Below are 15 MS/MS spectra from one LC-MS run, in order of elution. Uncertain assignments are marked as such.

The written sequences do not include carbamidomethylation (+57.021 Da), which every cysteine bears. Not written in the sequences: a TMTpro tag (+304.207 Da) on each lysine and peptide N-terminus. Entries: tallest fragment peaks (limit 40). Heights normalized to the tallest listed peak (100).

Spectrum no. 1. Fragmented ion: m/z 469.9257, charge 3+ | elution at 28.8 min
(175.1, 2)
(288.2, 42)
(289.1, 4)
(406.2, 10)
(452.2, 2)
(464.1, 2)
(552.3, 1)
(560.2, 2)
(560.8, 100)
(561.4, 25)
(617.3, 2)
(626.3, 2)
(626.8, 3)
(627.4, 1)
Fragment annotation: 288.2 -> y2 | 560.8 -> b8++
Proposed peptide: RSAGNTNDLR
Match probability: 0.60

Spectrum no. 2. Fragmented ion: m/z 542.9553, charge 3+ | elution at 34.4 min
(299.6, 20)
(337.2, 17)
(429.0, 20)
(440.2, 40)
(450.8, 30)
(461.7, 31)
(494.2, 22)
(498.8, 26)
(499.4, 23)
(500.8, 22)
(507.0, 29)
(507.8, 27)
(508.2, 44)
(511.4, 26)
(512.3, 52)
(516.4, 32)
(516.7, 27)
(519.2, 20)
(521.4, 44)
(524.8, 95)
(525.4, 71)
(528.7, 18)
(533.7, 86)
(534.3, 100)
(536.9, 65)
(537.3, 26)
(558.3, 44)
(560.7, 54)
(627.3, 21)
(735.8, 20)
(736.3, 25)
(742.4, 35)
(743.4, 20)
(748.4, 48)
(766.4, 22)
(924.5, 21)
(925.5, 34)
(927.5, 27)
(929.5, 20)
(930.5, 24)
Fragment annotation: 512.3 -> y4 | 627.3 -> y5 | 742.4 -> y6 | 440.2 -> y7++ | 748.4 -> b5 | 500.8 -> b7++ | 558.3 -> b8++ | 494.2 -> y4-H2O | 519.2 -> y9++ or b2 | 536.9 -> precursor-H2O+++ | 743.4 -> y6 iso1
Proposed peptide: TLASAHDDHTVR
Match probability: 0.90
Modified residues: only the fixed ones
Theoretical neutral mass: 1625.8446 Da
Backbone bonds with an ion: 4 of 11
Source protein: High-affnity carbon uptake protein Hat/HatR (KY5_4304c, A0A291QCH2)
Order not shown by the fragments: T1-A5, H9-R12

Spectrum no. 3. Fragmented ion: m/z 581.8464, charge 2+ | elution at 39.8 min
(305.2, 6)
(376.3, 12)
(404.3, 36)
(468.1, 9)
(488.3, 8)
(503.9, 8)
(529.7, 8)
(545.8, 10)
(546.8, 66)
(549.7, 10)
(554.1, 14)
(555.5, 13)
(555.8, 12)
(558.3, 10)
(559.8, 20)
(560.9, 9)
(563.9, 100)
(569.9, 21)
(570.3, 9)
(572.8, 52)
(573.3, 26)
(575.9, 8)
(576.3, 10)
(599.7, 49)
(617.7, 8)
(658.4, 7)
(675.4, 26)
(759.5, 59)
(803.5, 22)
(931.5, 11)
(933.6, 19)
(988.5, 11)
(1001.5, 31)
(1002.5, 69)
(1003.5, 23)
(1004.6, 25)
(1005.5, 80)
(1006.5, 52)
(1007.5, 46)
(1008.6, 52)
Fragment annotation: 488.3 -> y4 | 658.4 -> y6 | 759.5 -> y7 | 404.3 -> b1 | 576.3 -> b3 | 675.4 -> b4 | 803.5 -> b5 | 931.5 -> b6 | 988.5 -> b7 | 570.3 -> y5-NH3 | 558.3 -> b3-H2O | 376.3 -> a1 | 572.8 -> precursor-H2O++
Proposed peptide: VTAVQQGR
Match probability: 0.99
Modified residues: only the fixed ones
Theoretical neutral mass: 1161.6791 Da
Backbone bonds with an ion: 7 of 7
Source protein: Acyl-CoA thioesterase 2 (KY5_0530, A0A291Q216)
Order not shown by the fragments: none

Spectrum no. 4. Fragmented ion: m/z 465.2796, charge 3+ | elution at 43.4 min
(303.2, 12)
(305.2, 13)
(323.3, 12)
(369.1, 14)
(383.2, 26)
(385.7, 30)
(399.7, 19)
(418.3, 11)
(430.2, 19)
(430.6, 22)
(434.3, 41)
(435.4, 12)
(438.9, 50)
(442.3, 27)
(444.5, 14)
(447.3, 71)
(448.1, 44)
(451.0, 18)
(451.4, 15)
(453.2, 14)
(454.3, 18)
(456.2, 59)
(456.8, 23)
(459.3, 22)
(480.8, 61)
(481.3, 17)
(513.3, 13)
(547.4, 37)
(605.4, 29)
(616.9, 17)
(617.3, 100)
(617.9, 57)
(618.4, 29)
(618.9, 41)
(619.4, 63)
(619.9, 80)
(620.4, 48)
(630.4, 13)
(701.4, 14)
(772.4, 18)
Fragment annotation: 369.1 -> y3 | 383.2 -> y7++ | 480.8 -> y9++ | 434.3 -> b1 | 630.4 -> b3 | 701.4 -> b4 | 772.4 -> b5 | 513.3 -> b7++ or b2-H2O | 459.3 -> precursor-H2O+++
Proposed peptide: EPVAAPRPPR
Match probability: 0.99
Modified residues: only the fixed ones
Theoretical neutral mass: 1392.8162 Da
Backbone bonds with an ion: 5 of 9
Source protein: N-acetyltransferase domain-containing protein (KY5_0404, A0A291Q1F1)
Order not shown by the fragments: P2-V3, P6-R7, P8-R10

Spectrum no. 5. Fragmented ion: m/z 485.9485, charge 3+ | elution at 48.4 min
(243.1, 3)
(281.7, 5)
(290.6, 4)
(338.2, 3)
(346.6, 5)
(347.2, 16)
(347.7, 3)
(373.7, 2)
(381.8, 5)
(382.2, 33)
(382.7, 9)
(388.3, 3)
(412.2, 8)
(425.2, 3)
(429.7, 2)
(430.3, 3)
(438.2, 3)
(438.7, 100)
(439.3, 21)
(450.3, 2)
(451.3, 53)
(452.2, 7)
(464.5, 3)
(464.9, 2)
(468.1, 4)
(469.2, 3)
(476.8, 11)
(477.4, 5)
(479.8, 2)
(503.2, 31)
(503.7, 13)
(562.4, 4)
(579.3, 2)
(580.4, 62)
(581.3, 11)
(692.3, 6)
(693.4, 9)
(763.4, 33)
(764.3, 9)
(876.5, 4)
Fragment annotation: 451.3 -> y1 | 580.4 -> y2 | 693.4 -> y3 | 692.3 -> b4 | 346.6 -> b4++ | 763.4 -> b5 | 382.2 -> b5++ | 876.5 -> b6 | 438.7 -> b6++ | 503.2 -> b7++ | 562.4 -> y2-H2O | 429.7 -> b6-H2O++ | 452.2 -> y1 iso1 | 581.3 -> y2 iso1 | 764.3 -> b5 iso1
Proposed peptide: SGNEALEK
Match probability: 0.99
Modified residues: only the fixed ones
Theoretical neutral mass: 1454.8226 Da
Backbone bonds with an ion: 4 of 7
Source protein: Small secreted protein (KY5_4363, A0A291QCF2)
Order not shown by the fragments: S1-E4

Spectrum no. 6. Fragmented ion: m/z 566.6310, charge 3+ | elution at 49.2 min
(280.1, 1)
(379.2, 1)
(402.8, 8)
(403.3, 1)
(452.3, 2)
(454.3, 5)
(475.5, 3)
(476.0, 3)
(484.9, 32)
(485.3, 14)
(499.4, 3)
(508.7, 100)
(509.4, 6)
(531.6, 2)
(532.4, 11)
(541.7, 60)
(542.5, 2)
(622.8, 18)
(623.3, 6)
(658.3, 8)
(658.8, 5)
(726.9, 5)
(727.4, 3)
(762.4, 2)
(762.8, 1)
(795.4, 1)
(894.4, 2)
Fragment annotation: 454.3 -> y5 | 795.4 -> y8 | 894.4 -> y9 | 402.8 -> b4++ | 622.8 -> b8++ | 658.3 -> b9++ | 726.9 -> b10++ | 484.9 -> b10+++ | 762.4 -> b11++ | 508.7 -> b11+++ | 541.7 -> b12+++
Proposed peptide: ERVDVPEDAHAVG
Match probability: 0.90
Modified residues: only the fixed ones
Theoretical neutral mass: 1696.8705 Da
Backbone bonds with an ion: 7 of 12
Source protein: UTP--glucose-1-phosphate uridylyltransferase (KY5_0696c, A0A291Q2M0)
Order not shown by the fragments: E1-D4, P6-D8

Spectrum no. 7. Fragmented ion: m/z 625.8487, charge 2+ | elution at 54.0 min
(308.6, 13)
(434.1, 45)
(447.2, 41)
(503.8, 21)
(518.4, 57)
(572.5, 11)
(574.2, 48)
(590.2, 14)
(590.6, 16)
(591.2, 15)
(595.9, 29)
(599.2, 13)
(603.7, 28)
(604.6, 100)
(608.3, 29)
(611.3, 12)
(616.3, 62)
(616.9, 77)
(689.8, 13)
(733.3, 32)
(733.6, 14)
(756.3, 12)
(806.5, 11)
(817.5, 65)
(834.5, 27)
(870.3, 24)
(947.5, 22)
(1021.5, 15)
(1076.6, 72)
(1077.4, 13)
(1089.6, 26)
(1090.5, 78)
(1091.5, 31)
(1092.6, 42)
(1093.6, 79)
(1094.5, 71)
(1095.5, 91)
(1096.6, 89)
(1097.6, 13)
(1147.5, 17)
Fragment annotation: 518.4 -> y4 | 817.5 -> y7 | 434.1 -> b1 | 604.6 -> b3 | 733.3 -> b4 | 834.5 -> b5 | 947.5 -> b6 | 1076.6 -> b7 | 806.5 -> a5 | 616.9 -> precursor-H2O++ | 1077.4 -> b7 iso1
Proposed peptide: EGIETLER
Match probability: 0.99
Modified residues: only the fixed ones
Theoretical neutral mass: 1249.6839 Da
Backbone bonds with an ion: 6 of 7
Source protein: Circadian input-output histidine kinase CikA (KY5_2675, A0A291Q895)
Order not shown by the fragments: G2-I3

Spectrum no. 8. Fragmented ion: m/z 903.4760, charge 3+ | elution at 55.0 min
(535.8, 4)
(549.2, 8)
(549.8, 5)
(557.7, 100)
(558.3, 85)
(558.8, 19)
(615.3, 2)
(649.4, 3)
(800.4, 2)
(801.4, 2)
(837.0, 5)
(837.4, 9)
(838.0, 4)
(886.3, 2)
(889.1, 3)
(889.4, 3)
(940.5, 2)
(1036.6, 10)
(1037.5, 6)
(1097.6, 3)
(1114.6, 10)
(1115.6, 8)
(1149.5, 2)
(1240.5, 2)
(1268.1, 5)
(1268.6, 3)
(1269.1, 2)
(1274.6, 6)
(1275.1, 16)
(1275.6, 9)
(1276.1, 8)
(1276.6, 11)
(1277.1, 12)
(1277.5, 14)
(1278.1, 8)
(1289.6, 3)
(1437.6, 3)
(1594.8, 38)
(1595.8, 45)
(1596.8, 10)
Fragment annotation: 1114.6 -> y10 | 557.7 -> y10++ | 837.0 -> y16++ | 649.4 -> b4 | 1036.6 -> b8 | 1149.5 -> b9 | 1594.8 -> b14 | 800.4 -> y7-NH3 | 1097.6 -> y10-NH3 | 1037.5 -> b8 iso1 | 1115.6 -> y10 iso1 | 1595.8 -> b14 iso1
Proposed peptide: SGTVGSQDITSAADPTVGQTVTRR
Match probability: 0.90
Modified residues: only the fixed ones
Theoretical neutral mass: 2707.4061 Da
Backbone bonds with an ion: 4 of 23
Source protein: Serine protease (KY5_1625c, A0A291Q580)
Order not shown by the fragments: S1-V4, G5-D8, T10-D14, P15-R24

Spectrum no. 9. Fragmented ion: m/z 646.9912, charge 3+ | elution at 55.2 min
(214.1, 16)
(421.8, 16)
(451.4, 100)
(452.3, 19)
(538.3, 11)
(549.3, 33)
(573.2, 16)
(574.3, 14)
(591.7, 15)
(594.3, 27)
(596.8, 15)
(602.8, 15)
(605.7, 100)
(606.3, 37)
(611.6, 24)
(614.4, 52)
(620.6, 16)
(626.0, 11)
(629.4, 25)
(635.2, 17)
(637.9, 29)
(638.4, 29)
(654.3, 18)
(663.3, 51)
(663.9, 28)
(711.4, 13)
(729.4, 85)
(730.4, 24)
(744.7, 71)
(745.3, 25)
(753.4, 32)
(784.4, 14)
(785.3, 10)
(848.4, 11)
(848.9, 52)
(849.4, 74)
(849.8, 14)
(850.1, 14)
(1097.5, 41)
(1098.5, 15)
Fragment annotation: 451.4 -> y1 | 614.4 -> y2 | 729.4 -> y3 | 421.8 -> y4++ | 654.3 -> b3 | 753.4 -> b4 | 1097.5 -> b8 | 549.3 -> b8++ | 605.7 -> b9++ | 663.3 -> b10++ | 745.3 -> b11++ | 711.4 -> y3-H2O | 596.8 -> b9-H2O++ | 730.4 -> y3 iso1 | 1098.5 -> b8 iso1
Proposed peptide: M[Oxidation]SDVGDGDIDYK
Match probability: 0.99
Modified residues: oxidation on M1
Theoretical neutral mass: 1937.9538 Da
Backbone bonds with an ion: 6 of 11
Source protein: Xylose isomerase-like TIM barrel domain-containing protein (KY5_6940, A0A291QK58)
Order not shown by the fragments: M1-D3, G5-D8

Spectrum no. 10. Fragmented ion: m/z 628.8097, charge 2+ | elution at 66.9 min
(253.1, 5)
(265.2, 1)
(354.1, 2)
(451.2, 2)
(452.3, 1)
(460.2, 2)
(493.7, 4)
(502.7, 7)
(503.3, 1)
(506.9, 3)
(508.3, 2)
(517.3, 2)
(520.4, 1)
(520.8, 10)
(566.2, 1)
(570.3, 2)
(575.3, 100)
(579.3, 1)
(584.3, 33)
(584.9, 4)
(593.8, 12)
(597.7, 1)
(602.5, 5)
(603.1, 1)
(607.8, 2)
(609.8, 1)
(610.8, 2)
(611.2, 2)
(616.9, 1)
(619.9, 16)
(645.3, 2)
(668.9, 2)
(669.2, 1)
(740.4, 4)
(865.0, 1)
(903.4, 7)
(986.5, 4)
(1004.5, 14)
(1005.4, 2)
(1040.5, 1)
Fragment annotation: 253.1 -> y2 | 354.1 -> y3 | 517.3 -> y4 | 740.4 -> b5 | 903.4 -> b6 | 1004.5 -> b7 | 575.3 -> b4-H2O | 986.5 -> b7-H2O | 508.3 -> a3 | 619.9 -> precursor-H2O++ | 1005.4 -> b7 iso1
Proposed peptide: SGSGFYTYA
Match probability: 0.99
Modified residues: only the fixed ones
Theoretical neutral mass: 1255.6046 Da
Backbone bonds with an ion: 3 of 8
Source protein: 3-hydroxybutyryl-CoA dehydrogenase, 3-hydroxyacyl-CoA dehydrogenase (KY5_1386, A0A291Q4K8)
Order not shown by the fragments: S1-F5, Y8-A9

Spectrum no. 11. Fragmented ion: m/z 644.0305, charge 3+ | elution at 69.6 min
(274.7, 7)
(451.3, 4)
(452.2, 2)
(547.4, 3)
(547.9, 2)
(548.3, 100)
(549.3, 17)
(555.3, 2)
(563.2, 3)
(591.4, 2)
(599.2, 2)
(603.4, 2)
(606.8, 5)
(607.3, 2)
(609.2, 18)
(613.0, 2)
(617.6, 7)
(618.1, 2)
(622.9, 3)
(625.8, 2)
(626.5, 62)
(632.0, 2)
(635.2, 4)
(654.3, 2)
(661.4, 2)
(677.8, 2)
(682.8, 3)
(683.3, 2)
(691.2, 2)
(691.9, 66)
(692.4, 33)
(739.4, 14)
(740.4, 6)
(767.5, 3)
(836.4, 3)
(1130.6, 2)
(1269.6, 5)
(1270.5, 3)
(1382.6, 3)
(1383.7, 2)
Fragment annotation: 451.3 -> y1 | 548.3 -> y2 | 274.7 -> y2++ | 661.4 -> y3 | 555.3 -> b2 | 654.3 -> b3 | 767.5 -> b4 | 563.2 -> b7++ | 606.8 -> b8++ | 1269.6 -> b9 | 635.2 -> b9++ | 1382.6 -> b10 | 691.9 -> b10++ | 682.8 -> b10-H2O++ | 739.4 -> a4 | 626.5 -> b9-H2O++ or a3 | 549.3 -> y2 iso1 | 1270.5 -> b9 iso1 | 1383.7 -> b10 iso1
Proposed peptide: SYVLDQDSGLPK
Match probability: 0.99
Modified residues: only the fixed ones
Theoretical neutral mass: 1929.0704 Da
Backbone bonds with an ion: 8 of 11
Source protein: DNA ligase (ligA, A0A291QFV7)
Order not shown by the fragments: S1-Y2, D5-D7

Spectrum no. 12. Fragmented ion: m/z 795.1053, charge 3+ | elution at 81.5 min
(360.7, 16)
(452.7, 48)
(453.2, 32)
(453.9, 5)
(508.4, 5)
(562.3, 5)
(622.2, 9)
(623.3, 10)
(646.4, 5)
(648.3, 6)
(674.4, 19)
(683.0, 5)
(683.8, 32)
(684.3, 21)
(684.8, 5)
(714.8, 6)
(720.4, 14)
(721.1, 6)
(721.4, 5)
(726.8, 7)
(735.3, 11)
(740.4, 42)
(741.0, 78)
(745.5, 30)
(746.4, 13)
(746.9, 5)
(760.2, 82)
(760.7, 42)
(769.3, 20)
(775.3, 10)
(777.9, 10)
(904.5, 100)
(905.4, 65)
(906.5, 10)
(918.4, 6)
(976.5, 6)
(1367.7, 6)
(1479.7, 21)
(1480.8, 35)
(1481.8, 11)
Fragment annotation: 508.4 -> y2 | 623.3 -> y3 | 720.4 -> y4 | 360.7 -> y4++ | 904.5 -> y6 | 452.7 -> y6++ | 646.4 -> b3 | 745.5 -> b4 | 976.5 -> b7 | 562.3 -> b8++ | 683.8 -> b10++ | 1479.7 -> b11 | 740.4 -> b11++ | 746.4 -> b4 iso1 | 905.4 -> y6 iso1
Proposed peptide: IEVVSGSFQDIPSPDGK
Match probability: 0.90
Modified residues: only the fixed ones
Theoretical neutral mass: 2382.2928 Da
Backbone bonds with an ion: 9 of 16
Source protein: Dimethylglycine N-methyltransferase (KY5_7985c, A0A291QND0)
Order not shown by the fragments: I1-V3, S5-S7, Q9-D10, P12-S13, G16-K17

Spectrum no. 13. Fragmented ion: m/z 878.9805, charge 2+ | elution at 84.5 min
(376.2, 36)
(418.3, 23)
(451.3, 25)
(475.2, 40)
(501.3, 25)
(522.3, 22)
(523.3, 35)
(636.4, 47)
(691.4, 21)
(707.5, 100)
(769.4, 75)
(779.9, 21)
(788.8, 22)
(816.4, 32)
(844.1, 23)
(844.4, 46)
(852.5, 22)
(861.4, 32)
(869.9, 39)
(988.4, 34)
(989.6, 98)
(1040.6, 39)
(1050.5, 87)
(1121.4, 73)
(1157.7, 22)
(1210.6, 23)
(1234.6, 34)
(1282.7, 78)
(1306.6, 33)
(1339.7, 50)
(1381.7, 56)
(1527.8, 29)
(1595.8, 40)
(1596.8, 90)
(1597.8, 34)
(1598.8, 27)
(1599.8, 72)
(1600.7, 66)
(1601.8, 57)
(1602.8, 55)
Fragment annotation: 475.2 -> y5 | 1050.5 -> y10 | 1121.4 -> y11 | 1234.6 -> y12 | 1381.7 -> y13 | 691.4 -> y13++ | 376.2 -> b1 | 523.3 -> b2 | 636.4 -> b3 | 707.5 -> b4 | 1282.7 -> b9 | 869.9 -> precursor-H2O++
Proposed peptide: AFLAPYLSDAGTAR
Match probability: 0.90
Modified residues: only the fixed ones
Theoretical neutral mass: 1755.9480 Da
Backbone bonds with an ion: 5 of 13
Source protein: Transcriptional regulator (KY5_0332c, A0A291Q0U0)
Order not shown by the fragments: P5-D9, A10-R14

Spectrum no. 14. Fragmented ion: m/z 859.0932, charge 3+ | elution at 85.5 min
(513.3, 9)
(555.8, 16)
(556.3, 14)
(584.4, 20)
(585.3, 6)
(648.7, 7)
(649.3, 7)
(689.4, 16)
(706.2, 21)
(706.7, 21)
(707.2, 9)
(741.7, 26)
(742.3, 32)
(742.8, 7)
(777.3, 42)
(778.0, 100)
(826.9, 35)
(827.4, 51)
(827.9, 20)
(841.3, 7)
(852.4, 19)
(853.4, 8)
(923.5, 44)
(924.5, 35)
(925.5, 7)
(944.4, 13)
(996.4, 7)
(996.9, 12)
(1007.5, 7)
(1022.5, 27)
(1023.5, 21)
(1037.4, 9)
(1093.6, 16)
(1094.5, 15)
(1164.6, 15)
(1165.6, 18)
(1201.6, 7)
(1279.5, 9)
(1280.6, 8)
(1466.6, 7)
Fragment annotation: 689.4 -> y5 | 852.4 -> y6 | 923.5 -> y7 | 1022.5 -> y8 | 1093.6 -> y9 | 1164.6 -> y10 | 996.9 -> y17++ | 513.3 -> b2 | 584.4 -> b3 | 555.8 -> b8++ | 648.7 -> b9++ | 706.2 -> b10++ | 742.3 -> b11++ | 777.3 -> b12++ | 827.4 -> b13++ | 944.4 -> b15++ | 1037.4 -> b16++ | 556.3 -> a3 | 1279.5 -> y11 or b9-NH3 | 585.3 -> b3 iso1 | 853.4 -> y6 iso1 | 1023.5 -> y8 iso1
Proposed peptide: AHAPQGEDWDAAVAYWNTLR
Match probability: 0.99
Modified residues: only the fixed ones
Theoretical neutral mass: 2574.2576 Da
Backbone bonds with an ion: 11 of 19
Source protein: 3-isopropylmalate dehydratase large subunit (leuC, A0A291QGR0)
Order not shown by the fragments: A1-H2, P4-D8, N17-R20

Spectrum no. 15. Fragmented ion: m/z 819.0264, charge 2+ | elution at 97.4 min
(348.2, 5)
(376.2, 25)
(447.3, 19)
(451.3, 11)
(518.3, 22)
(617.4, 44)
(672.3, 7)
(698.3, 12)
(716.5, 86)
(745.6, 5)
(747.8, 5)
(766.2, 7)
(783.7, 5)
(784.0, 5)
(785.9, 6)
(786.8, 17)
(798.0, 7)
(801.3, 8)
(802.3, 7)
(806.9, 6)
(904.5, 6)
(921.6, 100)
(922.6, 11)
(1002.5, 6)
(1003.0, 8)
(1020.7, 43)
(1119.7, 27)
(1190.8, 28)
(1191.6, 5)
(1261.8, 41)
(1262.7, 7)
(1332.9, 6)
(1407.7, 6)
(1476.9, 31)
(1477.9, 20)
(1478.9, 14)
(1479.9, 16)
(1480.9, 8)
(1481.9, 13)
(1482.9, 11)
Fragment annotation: 921.6 -> y9 | 1020.7 -> y10 | 1119.7 -> y11 | 1190.8 -> y12 | 1261.8 -> y13 | 376.2 -> b1 | 447.3 -> b2 | 518.3 -> b3 | 617.4 -> b4 | 716.5 -> b5 | 904.5 -> y9-NH3 | 1002.5 -> y10-H2O | 698.3 -> b5-H2O | 348.2 -> a1 | 922.6 -> y9 iso1 | 1191.6 -> y12 iso1 | 1262.7 -> y13 iso1
Proposed peptide: AAAVVPPLLGGLVR
Match probability: 0.90
Modified residues: only the fixed ones
Theoretical neutral mass: 1636.0361 Da
Backbone bonds with an ion: 5 of 13
Source protein: Malonyl CoA-acyl carrier protein transacylase (KY5_7337, A0A291QLM9)
Order not shown by the fragments: P6-R14

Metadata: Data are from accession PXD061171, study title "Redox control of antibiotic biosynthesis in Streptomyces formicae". The material is from Streptomyces formicae. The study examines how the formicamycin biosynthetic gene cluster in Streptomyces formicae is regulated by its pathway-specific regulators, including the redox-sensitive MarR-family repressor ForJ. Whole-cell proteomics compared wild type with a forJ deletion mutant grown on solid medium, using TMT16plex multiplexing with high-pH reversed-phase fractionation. Conditions of this sample: material: whole-cell biomass; medium: SFM agar; time: 5 days growth. Digested with trypsin. The peptide ions were fragmented by CID; the mass spectrometer was Orbitrap Eclipse. Expect fragment mass errors of up to 0.5 m/z.